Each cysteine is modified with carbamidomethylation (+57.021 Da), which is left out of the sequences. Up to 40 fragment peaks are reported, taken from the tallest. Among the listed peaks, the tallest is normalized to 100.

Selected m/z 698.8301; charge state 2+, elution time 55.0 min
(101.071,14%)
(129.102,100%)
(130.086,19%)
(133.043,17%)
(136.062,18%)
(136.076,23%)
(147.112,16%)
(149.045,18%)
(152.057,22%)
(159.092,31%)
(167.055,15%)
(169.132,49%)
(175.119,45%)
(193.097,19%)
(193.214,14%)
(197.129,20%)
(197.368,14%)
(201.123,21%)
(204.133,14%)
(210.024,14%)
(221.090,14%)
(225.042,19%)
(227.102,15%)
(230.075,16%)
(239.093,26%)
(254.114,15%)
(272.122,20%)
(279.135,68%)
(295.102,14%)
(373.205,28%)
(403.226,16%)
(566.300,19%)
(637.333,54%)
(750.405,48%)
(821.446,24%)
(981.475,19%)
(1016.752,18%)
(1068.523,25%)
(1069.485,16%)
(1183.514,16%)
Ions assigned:
- y1, 175.119
- y3, 403.226
- y4, 566.300
- y5, 637.333
- y6, 750.405
- y7, 821.446
- y8, 981.475
- y9, 1068.523
- immonium C(cam), 133.043
- immonium Y, 136.076
Sequences that fit:
* VNDSCALAYVER (high)
Chemical formula: C58H93N17O21S
Calculated monoisotopic mass: 1395.6453 Da
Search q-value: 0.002
Protein match: Aminopeptidase P1, putative (Tb03.30P12.1110, Q57ZA2)
Residues: 592-603
Stretches of unproven order: V1-D3, V10-E11

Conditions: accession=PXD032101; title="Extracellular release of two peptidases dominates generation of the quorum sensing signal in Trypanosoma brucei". Sample source (organism): Trypanosoma brucei. Proteins were proteolysed with trypsin. Mass spectrometer: Q Exactive.